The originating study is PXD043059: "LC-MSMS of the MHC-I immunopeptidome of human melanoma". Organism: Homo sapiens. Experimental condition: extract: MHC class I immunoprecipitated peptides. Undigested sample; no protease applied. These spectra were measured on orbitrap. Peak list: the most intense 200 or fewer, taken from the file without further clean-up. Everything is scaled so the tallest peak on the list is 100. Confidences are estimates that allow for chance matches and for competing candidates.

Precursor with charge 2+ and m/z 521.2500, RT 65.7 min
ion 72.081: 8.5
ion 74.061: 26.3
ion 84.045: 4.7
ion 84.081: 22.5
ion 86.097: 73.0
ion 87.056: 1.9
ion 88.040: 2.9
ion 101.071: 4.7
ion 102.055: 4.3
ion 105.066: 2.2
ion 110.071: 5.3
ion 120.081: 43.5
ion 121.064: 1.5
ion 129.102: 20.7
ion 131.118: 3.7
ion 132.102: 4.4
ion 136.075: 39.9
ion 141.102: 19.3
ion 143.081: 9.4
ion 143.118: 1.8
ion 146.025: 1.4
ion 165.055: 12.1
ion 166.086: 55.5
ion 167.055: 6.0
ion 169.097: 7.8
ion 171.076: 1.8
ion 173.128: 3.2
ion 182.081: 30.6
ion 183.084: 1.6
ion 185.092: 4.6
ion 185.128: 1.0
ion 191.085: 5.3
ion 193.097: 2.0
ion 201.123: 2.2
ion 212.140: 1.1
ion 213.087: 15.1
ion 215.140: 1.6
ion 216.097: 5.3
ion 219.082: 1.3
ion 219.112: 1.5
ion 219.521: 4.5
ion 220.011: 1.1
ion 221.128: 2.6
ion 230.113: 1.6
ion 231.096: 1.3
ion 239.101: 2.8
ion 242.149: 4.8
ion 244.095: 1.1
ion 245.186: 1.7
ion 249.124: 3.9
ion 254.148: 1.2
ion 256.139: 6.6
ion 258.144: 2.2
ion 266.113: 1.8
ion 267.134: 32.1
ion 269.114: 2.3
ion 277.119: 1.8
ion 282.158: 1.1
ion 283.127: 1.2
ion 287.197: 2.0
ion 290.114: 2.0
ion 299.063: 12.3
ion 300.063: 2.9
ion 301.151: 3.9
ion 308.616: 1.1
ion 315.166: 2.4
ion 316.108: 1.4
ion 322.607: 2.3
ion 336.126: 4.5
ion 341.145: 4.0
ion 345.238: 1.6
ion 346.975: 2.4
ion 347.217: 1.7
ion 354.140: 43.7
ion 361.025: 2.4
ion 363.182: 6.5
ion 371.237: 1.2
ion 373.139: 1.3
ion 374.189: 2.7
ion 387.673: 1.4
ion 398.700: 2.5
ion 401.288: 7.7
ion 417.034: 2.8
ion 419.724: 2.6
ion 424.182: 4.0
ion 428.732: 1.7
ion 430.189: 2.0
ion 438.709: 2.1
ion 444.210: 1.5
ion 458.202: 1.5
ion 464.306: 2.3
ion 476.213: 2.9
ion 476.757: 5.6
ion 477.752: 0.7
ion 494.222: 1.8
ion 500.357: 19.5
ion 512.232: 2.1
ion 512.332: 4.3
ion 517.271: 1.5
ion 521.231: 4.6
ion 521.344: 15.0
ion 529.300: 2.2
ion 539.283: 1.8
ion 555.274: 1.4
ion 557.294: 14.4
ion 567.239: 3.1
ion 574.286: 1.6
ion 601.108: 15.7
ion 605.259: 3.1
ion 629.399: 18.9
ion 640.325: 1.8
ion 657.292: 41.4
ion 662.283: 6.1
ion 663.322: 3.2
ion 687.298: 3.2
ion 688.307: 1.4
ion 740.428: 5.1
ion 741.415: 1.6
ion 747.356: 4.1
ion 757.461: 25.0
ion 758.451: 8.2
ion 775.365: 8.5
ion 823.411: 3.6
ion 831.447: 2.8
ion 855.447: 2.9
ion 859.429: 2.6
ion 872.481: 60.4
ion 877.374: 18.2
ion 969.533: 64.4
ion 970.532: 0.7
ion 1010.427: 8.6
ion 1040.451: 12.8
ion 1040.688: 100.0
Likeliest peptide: SMKEEGITF, very high
Mods: none | Formula: C45H72N10O16S | Precursor error: +0.6 ppm | Share of listed intensity explained: 26% | Bonds covered: 6 of 8 | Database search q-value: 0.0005 | From protein: Signal transducing adapter molecule 2 (STAM2, O75886) | Residues: 135-143 | Taxon: Homo sapiens
Fragment matches: 166.086: y1 +F, 267.134: y2 +T, 823.411: y7, 219.082: b2 +SM, 476.213: b4 +KE, 605.259: b5 +E, 662.283: b6 +G, 775.365: b7 +I, 438.709: b8^2+ +T, 249.124: y2-18, 458.202: b4-18, 191.085: a2, 444.210: KEEG internal, 74.061: immonium T, 84.045: immonium E-18, 84.081: immonium K-17, 86.097: immonium L/I, 102.055: immonium E, 120.081: immonium F
Likely also present: APDQEVRIL (2+), giving 132.102: y1, 169.097: b2, 245.186: y2, 401.288: y3, 500.357: y4, 629.399: y5, 757.461: y6, 872.481: y7, 969.533: y8